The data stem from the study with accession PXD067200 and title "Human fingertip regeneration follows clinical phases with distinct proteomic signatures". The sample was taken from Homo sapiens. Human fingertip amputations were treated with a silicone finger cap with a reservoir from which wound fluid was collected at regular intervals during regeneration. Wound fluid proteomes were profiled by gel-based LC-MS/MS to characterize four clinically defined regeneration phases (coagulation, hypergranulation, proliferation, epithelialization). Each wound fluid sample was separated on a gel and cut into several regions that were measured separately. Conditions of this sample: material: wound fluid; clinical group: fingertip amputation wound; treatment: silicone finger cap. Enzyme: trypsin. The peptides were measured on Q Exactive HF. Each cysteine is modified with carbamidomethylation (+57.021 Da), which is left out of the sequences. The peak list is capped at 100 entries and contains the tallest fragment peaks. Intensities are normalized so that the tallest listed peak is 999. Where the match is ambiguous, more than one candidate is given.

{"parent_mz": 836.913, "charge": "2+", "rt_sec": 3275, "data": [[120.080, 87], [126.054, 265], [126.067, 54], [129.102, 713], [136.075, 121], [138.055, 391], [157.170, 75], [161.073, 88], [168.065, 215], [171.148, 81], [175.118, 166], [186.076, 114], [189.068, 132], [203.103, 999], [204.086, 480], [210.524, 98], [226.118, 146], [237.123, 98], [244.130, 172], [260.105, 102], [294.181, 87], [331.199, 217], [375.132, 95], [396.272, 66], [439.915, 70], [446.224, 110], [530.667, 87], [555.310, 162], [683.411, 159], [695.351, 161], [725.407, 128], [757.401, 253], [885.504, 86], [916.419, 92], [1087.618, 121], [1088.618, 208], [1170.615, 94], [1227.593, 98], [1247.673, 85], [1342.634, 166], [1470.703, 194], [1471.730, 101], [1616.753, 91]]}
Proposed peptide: GMADQDGLKPTIDKPS [0.99]
Modifications: none
Chemical formula: C70H117N19O26S
Theoretical neutral mass: 1671.8138 Da
Share of listed intensity explained: 38%
Cleavages seen: 9 of 15
From protein: Inter-alpha-trypsin inhibitor heavy chain H1 (ITIH1, P19827)
Location: 613-628
Organism: Homo sapiens
Termini: one end was not made by the enzyme
Stretches of unproven order: G1-M2, D6-L8, P10-I12, P15-S16
Annotated peaks: y2 = 203.103 | y7 = 757.401 | y3 = 331.199 | b14 = 1470.703 | b13 = 1342.634 | internal-PTIDK = 555.310 | b2 = 189.068 | y4 = 446.224 | b3 = 260.105 | b12 = 1227.593 | b4 = 375.132 | y11 = 1170.615 | b9 = 916.419 | a2 = 161.073 | y8 = 885.504